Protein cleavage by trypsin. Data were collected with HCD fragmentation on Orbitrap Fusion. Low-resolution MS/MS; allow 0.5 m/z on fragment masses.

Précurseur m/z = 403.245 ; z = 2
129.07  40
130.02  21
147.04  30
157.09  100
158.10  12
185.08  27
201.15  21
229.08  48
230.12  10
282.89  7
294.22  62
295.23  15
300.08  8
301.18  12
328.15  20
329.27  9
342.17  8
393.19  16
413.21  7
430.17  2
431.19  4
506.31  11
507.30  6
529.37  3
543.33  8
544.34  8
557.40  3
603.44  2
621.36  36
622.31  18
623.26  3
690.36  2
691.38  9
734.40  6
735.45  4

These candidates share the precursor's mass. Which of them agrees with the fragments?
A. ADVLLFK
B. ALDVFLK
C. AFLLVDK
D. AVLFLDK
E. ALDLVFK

The answer is E. Matching b and y ions: 3 for A, 6 for B, 4 for C, 4 for D and 9 for E.

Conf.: 0.99
Matched peaks: 129.07 [y1-H2O], 147.04 [y1], 157.09 [a2], 185.08 [b2], 294.22 [y2], 300.08 [b3], 393.19 [y3], 413.21 [b4], 506.31 [y4], 603.44 [y5-H2O], 621.36 [y5], 622.31 [y5 M+1], 734.40 [y6], 735.45 [y6 M+1]